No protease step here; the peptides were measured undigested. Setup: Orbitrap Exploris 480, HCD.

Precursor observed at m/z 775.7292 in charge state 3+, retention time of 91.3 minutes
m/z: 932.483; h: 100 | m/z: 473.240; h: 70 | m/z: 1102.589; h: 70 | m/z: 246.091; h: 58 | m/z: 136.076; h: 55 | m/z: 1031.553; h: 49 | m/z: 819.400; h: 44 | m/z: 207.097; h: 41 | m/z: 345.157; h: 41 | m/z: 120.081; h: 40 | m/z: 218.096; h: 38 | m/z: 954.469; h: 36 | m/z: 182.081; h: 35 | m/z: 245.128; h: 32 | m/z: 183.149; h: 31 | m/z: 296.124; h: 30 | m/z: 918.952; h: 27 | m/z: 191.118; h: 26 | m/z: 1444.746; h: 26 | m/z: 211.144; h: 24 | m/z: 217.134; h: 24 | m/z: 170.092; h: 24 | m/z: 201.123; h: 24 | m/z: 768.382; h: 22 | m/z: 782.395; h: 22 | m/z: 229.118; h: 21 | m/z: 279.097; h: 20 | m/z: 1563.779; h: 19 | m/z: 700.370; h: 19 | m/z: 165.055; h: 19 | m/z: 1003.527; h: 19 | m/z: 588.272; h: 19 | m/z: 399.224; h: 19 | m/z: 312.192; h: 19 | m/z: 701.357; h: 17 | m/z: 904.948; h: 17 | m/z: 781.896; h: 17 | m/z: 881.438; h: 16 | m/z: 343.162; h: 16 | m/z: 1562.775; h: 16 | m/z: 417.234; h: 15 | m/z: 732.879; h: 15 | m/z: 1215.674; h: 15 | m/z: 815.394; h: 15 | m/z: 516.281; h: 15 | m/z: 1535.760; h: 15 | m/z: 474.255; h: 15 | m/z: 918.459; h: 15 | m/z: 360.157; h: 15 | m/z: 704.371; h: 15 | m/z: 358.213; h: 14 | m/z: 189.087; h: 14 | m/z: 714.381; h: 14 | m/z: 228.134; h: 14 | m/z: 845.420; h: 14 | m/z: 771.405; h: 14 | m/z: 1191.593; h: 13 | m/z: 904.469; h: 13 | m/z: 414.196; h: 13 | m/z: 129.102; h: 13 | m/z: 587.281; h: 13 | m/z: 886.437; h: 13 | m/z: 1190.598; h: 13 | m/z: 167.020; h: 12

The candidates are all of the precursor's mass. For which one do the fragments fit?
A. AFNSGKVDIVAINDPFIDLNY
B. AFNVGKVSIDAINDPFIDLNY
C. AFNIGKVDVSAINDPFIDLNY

The answer is A.

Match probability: 99%
Fragment matches: imm(F) at 120.081, imm(Y) at 136.076, y1+ at 182.081, a2+ at 191.118, y2-NH3+ at 279.097, y2+ at 296.124, int. IND at 343.162, int. PFI at 358.213, int. DPF at 360.157, int. DIVA at 399.224, int. AIND at 414.196, int. DPFI at 473.240, b10++ at 516.281, b6-NH3+ at 588.272, int. PFIDLN at 700.370, b7+ at 704.371, b15++ at 771.405, b8+ at 819.400, y7+ at 881.438, b9+ at 932.483, b10+ at 1031.553, b11+ at 1102.589, b12+ at 1215.674, b14+ at 1444.746